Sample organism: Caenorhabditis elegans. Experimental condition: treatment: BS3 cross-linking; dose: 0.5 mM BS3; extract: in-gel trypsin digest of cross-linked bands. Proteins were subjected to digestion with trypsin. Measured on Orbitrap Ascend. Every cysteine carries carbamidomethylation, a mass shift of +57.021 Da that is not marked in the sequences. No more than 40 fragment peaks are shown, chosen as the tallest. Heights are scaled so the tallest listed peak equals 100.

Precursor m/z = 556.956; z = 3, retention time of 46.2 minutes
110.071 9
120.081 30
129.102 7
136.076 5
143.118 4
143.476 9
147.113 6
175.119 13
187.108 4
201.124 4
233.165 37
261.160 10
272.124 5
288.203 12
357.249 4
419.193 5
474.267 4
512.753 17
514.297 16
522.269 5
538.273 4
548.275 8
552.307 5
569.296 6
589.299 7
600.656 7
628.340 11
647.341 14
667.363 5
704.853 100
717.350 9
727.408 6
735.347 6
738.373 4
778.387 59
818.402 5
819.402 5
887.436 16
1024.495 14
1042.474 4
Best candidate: LFDK[+27.9949]IHCVNPEIR
Conf.: 0.90
Mods: formylation on K4
Formula: C74H117N21O21S
From protein: Chromosome condensation protein dpy-27 (dpy-27, P48996)
Residues: 702-714
Order not shown by the fragments: P10-E11
Labelled peaks: y1 (175.119) | y2 (288.203) | y4 (514.297) | y5 (628.340) | y6 (727.408) | y7 (887.436) | y8 (1024.495) | y8²⁺ (512.753) | y9²⁺ (569.296) | y10²⁺ (647.341) | y11²⁺ (704.853) | y12²⁺ (778.387) | b2 (261.160) | a2 (233.165) | int(DK[+27.9949]) (272.124) | int(FDK[+27.9949]) (419.193) | int(DK[+27.9949]IH) (522.269) | immonium H (110.071) | immonium F (120.081)